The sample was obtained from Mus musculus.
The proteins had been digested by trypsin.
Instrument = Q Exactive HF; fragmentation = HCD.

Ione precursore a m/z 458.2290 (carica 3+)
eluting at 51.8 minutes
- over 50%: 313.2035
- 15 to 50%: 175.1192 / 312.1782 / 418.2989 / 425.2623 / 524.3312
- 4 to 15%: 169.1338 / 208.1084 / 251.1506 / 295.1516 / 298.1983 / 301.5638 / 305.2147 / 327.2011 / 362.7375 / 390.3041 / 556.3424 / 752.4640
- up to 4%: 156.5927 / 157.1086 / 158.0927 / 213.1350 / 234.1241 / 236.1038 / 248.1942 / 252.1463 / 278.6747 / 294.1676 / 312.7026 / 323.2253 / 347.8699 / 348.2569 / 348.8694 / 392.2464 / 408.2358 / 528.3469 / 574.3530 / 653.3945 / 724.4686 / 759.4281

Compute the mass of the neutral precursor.
The neutral mass is 1371.665 Da, from (m/z − 1.00728) × 3.

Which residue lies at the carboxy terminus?
It is arginine (R).

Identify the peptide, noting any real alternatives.
[+304.2071]-LS[+79.9663]S[+79.9663]PVLHR
ID confidence: 99%

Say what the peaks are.
y2++ = 156.59, y1-H2O = 157.11, y1-NH3 = 158.09, y1 = 175.12, y3++ = 213.14, y2-H2O = 294.17, y2-NH3 = 295.15, tag ion = 305.21, y2 = 312.18, a1 = 390.30, y3-NH3 = 408.24, b1 = 418.30, y3 = 425.26, y4 = 524.33

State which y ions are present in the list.
y1, y2, y3 and y4.